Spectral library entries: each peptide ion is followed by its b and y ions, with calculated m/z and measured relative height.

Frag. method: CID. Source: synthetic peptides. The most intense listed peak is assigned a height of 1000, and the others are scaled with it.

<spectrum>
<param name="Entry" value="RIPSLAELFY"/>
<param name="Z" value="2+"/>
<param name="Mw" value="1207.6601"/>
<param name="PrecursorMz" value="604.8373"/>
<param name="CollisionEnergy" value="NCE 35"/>
<data>
<Peak mz="182.081" intensity="20" ion="y(1)"/>
<Peak mz="270.192" intensity="30" ion="b(2)"/>
<Peak mz="329.150" intensity="150" ion="y(2)"/>
<Peak mz="384.224" intensity="10" ion="b(7)^2"/>
<Peak mz="440.766" intensity="230" ion="b(8)^2"/>
<Peak mz="442.234" intensity="40" ion="y(3)"/>
<Peak mz="514.300" intensity="1000" ion="b(9)^2"/>
<Peak mz="567.361" intensity="20" ion="b(5)"/>
<Peak mz="571.276" intensity="20" ion="y(4)"/>
<Peak mz="638.398" intensity="30" ion="b(6)"/>
<Peak mz="767.441" intensity="80" ion="b(7)"/>
<Peak mz="880.525" intensity="280" ion="b(8)"/>
<Peak mz="939.482" intensity="40" ion="y(8)"/>
<Peak mz="1027.594" intensity="90" ion="b(9)"/>
</data>
</spectrum>

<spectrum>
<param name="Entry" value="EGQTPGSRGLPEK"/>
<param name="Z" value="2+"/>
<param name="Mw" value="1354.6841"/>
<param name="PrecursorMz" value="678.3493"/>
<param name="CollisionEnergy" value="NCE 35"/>
<data>
<Peak mz="276.155" intensity="20" ion="y(2)"/>
<Peak mz="315.130" intensity="40" ion="b(3)"/>
<Peak mz="373.208" intensity="600" ion="y(3)"/>
<Peak mz="416.178" intensity="70" ion="b(4)"/>
<Peak mz="470.764" intensity="140" ion="y(9)^2"/>
<Peak mz="486.292" intensity="20" ion="y(4)"/>
<Peak mz="521.288" intensity="110" ion="y(10)^2"/>
<Peak mz="540.775" intensity="20" ion="b(11)^2"/>
<Peak mz="543.314" intensity="70" ion="y(5)"/>
<Peak mz="585.317" intensity="30" ion="y(11)^2"/>
<Peak mz="605.297" intensity="90" ion="b(12)^2"/>
<Peak mz="613.828" intensity="540" ion="y(12)^2"/>
<Peak mz="657.284" intensity="50" ion="b(7)"/>
<Peak mz="699.415" intensity="30" ion="y(6)"/>
<Peak mz="786.447" intensity="30" ion="y(7)"/>
<Peak mz="813.385" intensity="90" ion="b(8)"/>
<Peak mz="843.468" intensity="70" ion="y(8)"/>
<Peak mz="870.406" intensity="20" ion="b(9)"/>
<Peak mz="940.521" intensity="1000" ion="y(9)"/>
<Peak mz="983.490" intensity="860" ion="b(10)"/>
<Peak mz="1041.569" intensity="130" ion="y(10)"/>
<Peak mz="1080.543" intensity="10" ion="b(11)"/>
<Peak mz="1209.586" intensity="120" ion="b(12)"/>
</data>
</spectrum>

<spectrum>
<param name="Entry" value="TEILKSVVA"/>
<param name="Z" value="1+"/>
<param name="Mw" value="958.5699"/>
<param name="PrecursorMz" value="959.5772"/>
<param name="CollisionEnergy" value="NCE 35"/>
<data>
<Peak mz="344.182" intensity="110" ion="b(3)"/>
<Peak mz="457.266" intensity="110" ion="b(4)"/>
<Peak mz="503.319" intensity="50" ion="y(5)"/>
<Peak mz="585.361" intensity="90" ion="b(5)"/>
<Peak mz="616.403" intensity="50" ion="y(6)"/>
<Peak mz="672.393" intensity="170" ion="b(6)"/>
<Peak mz="729.487" intensity="40" ion="y(7)"/>
<Peak mz="771.461" intensity="480" ion="b(7)"/>
<Peak mz="870.529" intensity="1000" ion="b(8)"/>
</data>
</spectrum>

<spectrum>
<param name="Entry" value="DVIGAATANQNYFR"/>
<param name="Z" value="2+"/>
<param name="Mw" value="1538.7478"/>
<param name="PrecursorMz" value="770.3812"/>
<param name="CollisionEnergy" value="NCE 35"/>
<data>
<Peak mz="322.187" intensity="240" ion="y(2)"/>
<Peak mz="328.187" intensity="50" ion="b(3)"/>
<Peak mz="385.208" intensity="50" ion="b(4)"/>
<Peak mz="456.245" intensity="200" ion="b(5)"/>
<Peak mz="485.251" intensity="230" ion="y(3)"/>
<Peak mz="527.282" intensity="260" ion="b(6)"/>
<Peak mz="542.762" intensity="10" ion="y(9)^2"/>
<Peak mz="578.281" intensity="10" ion="y(10)^2"/>
<Peak mz="599.294" intensity="400" ion="y(4)"/>
<Peak mz="606.791" intensity="210" ion="y(11)^2"/>
<Peak mz="628.330" intensity="270" ion="b(7)"/>
<Peak mz="663.333" intensity="770" ion="y(12)^2"/>
<Peak mz="699.367" intensity="250" ion="b(8)"/>
<Peak mz="712.868" intensity="20" ion="y(13)^2"/>
<Peak mz="727.352" intensity="210" ion="y(5)"/>
<Peak mz="813.410" intensity="80" ion="b(9)"/>
<Peak mz="841.395" intensity="1000" ion="y(6)"/>
<Peak mz="912.432" intensity="670" ion="y(7)"/>
<Peak mz="941.469" intensity="220" ion="b(10)"/>
<Peak mz="1013.480" intensity="870" ion="y(8)"/>
<Peak mz="1055.512" intensity="110" ion="b(11)"/>
<Peak mz="1084.517" intensity="600" ion="y(9)"/>
<Peak mz="1155.554" intensity="110" ion="y(10)"/>
<Peak mz="1212.576" intensity="310" ion="y(11)"/>
<Peak mz="1218.575" intensity="200" ion="b(12)"/>
<Peak mz="1325.660" intensity="10" ion="y(12)"/>
<Peak mz="1365.643" intensity="90" ion="b(13)"/>
</data>
</spectrum>

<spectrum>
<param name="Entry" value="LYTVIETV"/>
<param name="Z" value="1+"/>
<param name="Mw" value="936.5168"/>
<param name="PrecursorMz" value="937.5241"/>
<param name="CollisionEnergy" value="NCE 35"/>
<data>
<Peak mz="348.177" intensity="38" ion="y(3)"/>
<Peak mz="378.202" intensity="113" ion="b(3)"/>
<Peak mz="461.261" intensity="132" ion="y(4)"/>
<Peak mz="477.271" intensity="226" ion="b(4)"/>
<Peak mz="560.329" intensity="170" ion="y(5)"/>
<Peak mz="590.355" intensity="509" ion="b(5)"/>
<Peak mz="661.377" intensity="94" ion="y(6)"/>
<Peak mz="719.397" intensity="887" ion="b(6)"/>
<Peak mz="820.445" intensity="1000" ion="b(7)"/>
</data>
</spectrum>

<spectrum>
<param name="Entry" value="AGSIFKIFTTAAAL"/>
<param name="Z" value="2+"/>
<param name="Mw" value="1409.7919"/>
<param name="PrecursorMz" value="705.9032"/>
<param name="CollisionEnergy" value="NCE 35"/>
<data>
<Peak mz="274.176" intensity="20" ion="y(3)"/>
<Peak mz="329.182" intensity="10" ion="b(4)"/>
<Peak mz="345.213" intensity="30" ion="y(4)"/>
<Peak mz="446.261" intensity="30" ion="y(5)"/>
<Peak mz="468.282" intensity="10" ion="y(9)^2"/>
<Peak mz="476.250" intensity="70" ion="b(5)"/>
<Peak mz="533.800" intensity="50" ion="b(10)^2"/>
<Peak mz="541.816" intensity="40" ion="y(10)^2"/>
<Peak mz="547.309" intensity="110" ion="y(6)"/>
<Peak mz="569.319" intensity="140" ion="b(11)^2"/>
<Peak mz="604.345" intensity="470" ion="b(6)"/>
<Peak mz="604.837" intensity="370" ion="b(12)^2"/>
<Peak mz="640.356" intensity="1000" ion="b(13)^2"/>
<Peak mz="641.874" intensity="190" ion="y(12)^2"/>
<Peak mz="670.385" intensity="40" ion="y(13)^2"/>
<Peak mz="694.377" intensity="40" ion="y(7)"/>
<Peak mz="717.429" intensity="60" ion="b(7)"/>
<Peak mz="807.461" intensity="30" ion="y(8)"/>
<Peak mz="864.498" intensity="150" ion="b(8)"/>
<Peak mz="935.556" intensity="50" ion="y(9)"/>
<Peak mz="965.545" intensity="60" ion="b(9)"/>
<Peak mz="1066.593" intensity="70" ion="b(10)"/>
<Peak mz="1082.625" intensity="40" ion="y(10)"/>
<Peak mz="1137.630" intensity="70" ion="b(11)"/>
<Peak mz="1208.667" intensity="110" ion="b(12)"/>
</data>
</spectrum>

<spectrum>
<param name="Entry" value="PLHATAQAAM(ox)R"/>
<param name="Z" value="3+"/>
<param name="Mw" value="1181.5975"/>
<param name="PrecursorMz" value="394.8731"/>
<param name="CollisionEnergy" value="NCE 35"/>
<data>
<Peak mz="175.119" intensity="50" ion="y(1)"/>
<Peak mz="197.099" intensity="60" ion="y(3)^2"/>
<Peak mz="210.124" intensity="10" ion="b(4)^2"/>
<Peak mz="211.144" intensity="10" ion="b(2)"/>
<Peak mz="232.618" intensity="110" ion="y(4)^2"/>
<Peak mz="260.648" intensity="150" ion="b(5)^2"/>
<Peak mz="296.647" intensity="290" ion="y(5)^2"/>
<Peak mz="322.154" intensity="160" ion="y(2)"/>
<Peak mz="332.166" intensity="80" ion="y(6)^2"/>
<Peak mz="348.203" intensity="50" ion="b(3)"/>
<Peak mz="360.195" intensity="800" ion="b(7)^2"/>
<Peak mz="382.690" intensity="40" ion="y(7)^2"/>
<Peak mz="418.208" intensity="20" ion="y(8)^2"/>
<Peak mz="419.240" intensity="70" ion="b(4)"/>
<Peak mz="431.233" intensity="90" ion="b(9)^2"/>
<Peak mz="464.229" intensity="1000" ion="y(4)"/>
<Peak mz="486.738" intensity="30" ion="y(9)^2"/>
<Peak mz="504.750" intensity="30" ion="b(10)^2"/>
<Peak mz="520.288" intensity="120" ion="b(5)"/>
<Peak mz="543.280" intensity="40" ion="y(10)^2"/>
<Peak mz="591.325" intensity="210" ion="b(6)"/>
<Peak mz="592.287" intensity="240" ion="y(5)"/>
<Peak mz="663.324" intensity="40" ion="y(6)"/>
<Peak mz="719.383" intensity="100" ion="b(7)"/>
<Peak mz="790.421" intensity="20" ion="b(8)"/>
</data>
</spectrum>

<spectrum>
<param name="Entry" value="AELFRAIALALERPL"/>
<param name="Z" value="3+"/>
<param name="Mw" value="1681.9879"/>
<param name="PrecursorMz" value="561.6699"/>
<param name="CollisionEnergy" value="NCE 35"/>
<data>
<Peak mz="201.087" intensity="20" ion="b(2)"/>
<Peak mz="229.155" intensity="150" ion="y(2)"/>
<Peak mz="314.171" intensity="60" ion="b(3)"/>
<Peak mz="344.692" intensity="20" ion="b(6)^2"/>
<Peak mz="349.713" intensity="60" ion="y(6)^2"/>
<Peak mz="385.256" intensity="140" ion="y(3)"/>
<Peak mz="401.235" intensity="30" ion="b(7)^2"/>
<Peak mz="406.255" intensity="70" ion="y(7)^2"/>
<Peak mz="436.753" intensity="150" ion="b(8)^2"/>
<Peak mz="441.774" intensity="30" ion="y(8)^2"/>
<Peak mz="461.239" intensity="80" ion="b(4)"/>
<Peak mz="493.295" intensity="310" ion="b(9)^2"/>
<Peak mz="498.316" intensity="70" ion="y(9)^2"/>
<Peak mz="514.298" intensity="580" ion="y(4)"/>
<Peak mz="528.814" intensity="870" ion="b(10)^2"/>
<Peak mz="533.835" intensity="210" ion="y(10)^2"/>
<Peak mz="585.356" intensity="330" ion="b(11)^2"/>
<Peak mz="627.382" intensity="480" ion="y(5)"/>
<Peak mz="649.877" intensity="70" ion="b(12)^2"/>
<Peak mz="685.419" intensity="40" ion="y(12)^2"/>
<Peak mz="688.378" intensity="20" ion="b(6)"/>
<Peak mz="698.420" intensity="240" ion="y(6)"/>
<Peak mz="727.928" intensity="1000" ion="b(13)^2"/>
<Peak mz="741.961" intensity="100" ion="y(13)^2"/>
<Peak mz="776.454" intensity="100" ion="b(14)^2"/>
<Peak mz="801.462" intensity="60" ion="b(7)"/>
<Peak mz="811.504" intensity="50" ion="y(7)"/>
<Peak mz="872.499" intensity="120" ion="b(8)"/>
<Peak mz="882.541" intensity="50" ion="y(8)"/>
<Peak mz="985.583" intensity="50" ion="b(9)"/>
<Peak mz="1056.620" intensity="90" ion="b(10)"/>
</data>
</spectrum>

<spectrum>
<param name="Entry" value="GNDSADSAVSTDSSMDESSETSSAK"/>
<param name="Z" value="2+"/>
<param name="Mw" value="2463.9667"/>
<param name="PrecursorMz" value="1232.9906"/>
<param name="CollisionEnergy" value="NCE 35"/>
<data>
<Peak mz="392.214" intensity="20" ion="y(4)"/>
<Peak mz="445.168" intensity="10" ion="b(5)"/>
<Peak mz="493.262" intensity="40" ion="y(5)"/>
<Peak mz="560.195" intensity="60" ion="b(6)"/>
<Peak mz="622.304" intensity="30" ion="y(6)"/>
<Peak mz="629.759" intensity="20" ion="y(12)^2"/>
<Peak mz="647.227" intensity="40" ion="b(7)"/>
<Peak mz="709.336" intensity="50" ion="y(7)"/>
<Peak mz="718.264" intensity="60" ion="b(8)"/>
<Peak mz="781.312" intensity="50" ion="y(15)^2"/>
<Peak mz="796.368" intensity="130" ion="y(8)"/>
<Peak mz="817.332" intensity="160" ion="b(9)"/>
<Peak mz="904.364" intensity="50" ion="b(10)"/>
<Peak mz="925.411" intensity="140" ion="y(9)"/>
<Peak mz="953.397" intensity="10" ion="y(19)^2"/>
<Peak mz="1005.412" intensity="40" ion="b(11)"/>
<Peak mz="1040.438" intensity="180" ion="y(10)"/>
<Peak mz="1046.429" intensity="30" ion="y(21)^2"/>
<Peak mz="1089.945" intensity="90" ion="y(22)^2"/>
<Peak mz="1120.439" intensity="100" ion="b(12)"/>
<Peak mz="1147.458" intensity="30" ion="y(23)^2"/>
<Peak mz="1171.478" intensity="160" ion="y(11)"/>
<Peak mz="1207.471" intensity="40" ion="b(13)"/>
<Peak mz="1258.510" intensity="140" ion="y(12)"/>
<Peak mz="1294.503" intensity="10" ion="b(14)"/>
<Peak mz="1345.542" intensity="280" ion="y(13)"/>
<Peak mz="1425.543" intensity="40" ion="b(15)"/>
<Peak mz="1460.569" intensity="300" ion="y(14)"/>
<Peak mz="1540.570" intensity="60" ion="b(16)"/>
<Peak mz="1561.617" intensity="270" ion="y(15)"/>
<Peak mz="1648.649" intensity="1000" ion="y(16)"/>
<Peak mz="1669.613" intensity="70" ion="b(17)"/>
<Peak mz="1747.717" intensity="420" ion="y(17)"/>
<Peak mz="1756.645" intensity="20" ion="b(18)"/>
<Peak mz="1818.755" intensity="110" ion="y(18)"/>
<Peak mz="1905.787" intensity="170" ion="y(19)"/>
<Peak mz="1972.720" intensity="30" ion="b(20)"/>
</data>
</spectrum>

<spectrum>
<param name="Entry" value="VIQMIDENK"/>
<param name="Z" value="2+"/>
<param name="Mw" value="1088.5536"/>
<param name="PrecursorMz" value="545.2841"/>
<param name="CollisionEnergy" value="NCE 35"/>
<data>
<Peak mz="213.160" intensity="250" ion="b(2)"/>
<Peak mz="261.156" intensity="100" ion="y(2)"/>
<Peak mz="309.658" intensity="10" ion="y(5)^2"/>
<Peak mz="341.218" intensity="340" ion="b(3)"/>
<Peak mz="375.179" intensity="20" ion="y(6)^2"/>
<Peak mz="390.198" intensity="100" ion="y(3)"/>
<Peak mz="439.208" intensity="690" ion="y(7)^2"/>
<Peak mz="472.259" intensity="220" ion="b(4)"/>
<Peak mz="495.750" intensity="170" ion="y(8)^2"/>
<Peak mz="505.225" intensity="460" ion="y(4)"/>
<Peak mz="585.343" intensity="320" ion="b(5)"/>
<Peak mz="618.309" intensity="320" ion="y(5)"/>
<Peak mz="700.370" intensity="130" ion="b(6)"/>
<Peak mz="749.350" intensity="730" ion="y(6)"/>
<Peak mz="829.412" intensity="50" ion="b(7)"/>
<Peak mz="877.408" intensity="1000" ion="y(7)"/>
<Peak mz="943.455" intensity="60" ion="b(8)"/>
<Peak mz="990.492" intensity="30" ion="y(8)"/>
</data>
</spectrum>

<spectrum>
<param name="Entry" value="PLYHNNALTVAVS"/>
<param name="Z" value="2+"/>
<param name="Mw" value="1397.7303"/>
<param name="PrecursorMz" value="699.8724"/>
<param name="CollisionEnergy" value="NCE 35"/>
<data>
<Peak mz="276.155" intensity="10" ion="y(3)"/>
<Peak mz="375.224" intensity="10" ion="y(4)"/>
<Peak mz="462.240" intensity="20" ion="b(8)^2"/>
<Peak mz="476.271" intensity="20" ion="y(5)"/>
<Peak mz="511.266" intensity="10" ion="b(4)"/>
<Peak mz="512.764" intensity="60" ion="b(9)^2"/>
<Peak mz="513.272" intensity="20" ion="y(10)^2"/>
<Peak mz="562.298" intensity="140" ion="b(10)^2"/>
<Peak mz="589.356" intensity="350" ion="y(6)"/>
<Peak mz="594.804" intensity="110" ion="y(11)^2"/>
<Peak mz="597.817" intensity="1000" ion="b(11)^2"/>
<Peak mz="625.309" intensity="30" ion="b(5)"/>
<Peak mz="647.351" intensity="740" ion="b(12)^2"/>
<Peak mz="660.393" intensity="10" ion="y(7)"/>
<Peak mz="739.352" intensity="20" ion="b(6)"/>
<Peak mz="810.389" intensity="30" ion="b(7)"/>
<Peak mz="923.473" intensity="100" ion="b(8)"/>
<Peak mz="1024.521" intensity="50" ion="b(9)"/>
<Peak mz="1025.537" intensity="30" ion="y(10)"/>
<Peak mz="1123.589" intensity="90" ion="b(10)"/>
<Peak mz="1194.627" intensity="70" ion="b(11)"/>
</data>
</spectrum>

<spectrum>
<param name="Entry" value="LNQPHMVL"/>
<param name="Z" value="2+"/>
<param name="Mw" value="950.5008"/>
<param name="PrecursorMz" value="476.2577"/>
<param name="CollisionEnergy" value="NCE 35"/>
<data>
<Peak mz="228.134" intensity="500" ion="b(2)"/>
<Peak mz="231.170" intensity="140" ion="y(2)"/>
<Peak mz="356.193" intensity="370" ion="b(3)"/>
<Peak mz="361.176" intensity="80" ion="b(6)^2"/>
<Peak mz="362.211" intensity="110" ion="y(3)"/>
<Peak mz="410.710" intensity="1000" ion="b(7)^2"/>
<Peak mz="419.716" intensity="250" ion="y(7)^2"/>
<Peak mz="453.246" intensity="290" ion="b(4)"/>
<Peak mz="499.270" intensity="130" ion="y(4)"/>
<Peak mz="590.305" intensity="140" ion="b(5)"/>
<Peak mz="596.323" intensity="920" ion="y(5)"/>
<Peak mz="721.345" intensity="160" ion="b(6)"/>
<Peak mz="724.381" intensity="800" ion="y(6)"/>
<Peak mz="820.413" intensity="340" ion="b(7)"/>
<Peak mz="838.424" intensity="170" ion="y(7)"/>
</data>
</spectrum>

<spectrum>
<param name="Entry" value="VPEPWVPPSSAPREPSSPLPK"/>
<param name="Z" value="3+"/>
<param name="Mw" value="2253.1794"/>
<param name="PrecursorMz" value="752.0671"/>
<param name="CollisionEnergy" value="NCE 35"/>
<data>
<Peak mz="244.166" intensity="20" ion="y(2)"/>
<Peak mz="326.171" intensity="30" ion="b(3)"/>
<Peak mz="454.302" intensity="10" ion="y(4)"/>
<Peak mz="609.303" intensity="40" ion="b(5)"/>
<Peak mz="676.862" intensity="10" ion="y(13)^2"/>
<Peak mz="708.372" intensity="110" ion="b(6)"/>
<Peak mz="725.419" intensity="50" ion="y(7)"/>
<Peak mz="765.391" intensity="30" ion="b(14)^2"/>
<Peak mz="773.915" intensity="1000" ion="y(15)^2"/>
<Peak mz="823.449" intensity="150" ion="y(16)^2"/>
<Peak mz="900.949" intensity="20" ion="b(17)^2"/>
<Peak mz="916.489" intensity="60" ion="y(17)^2"/>
<Peak mz="965.015" intensity="500" ion="y(18)^2"/>
<Peak mz="1006.018" intensity="140" ion="b(19)^2"/>
<Peak mz="1029.536" intensity="110" ion="y(19)^2"/>
<Peak mz="1078.063" intensity="10" ion="y(20)^2"/>
</data>
</spectrum>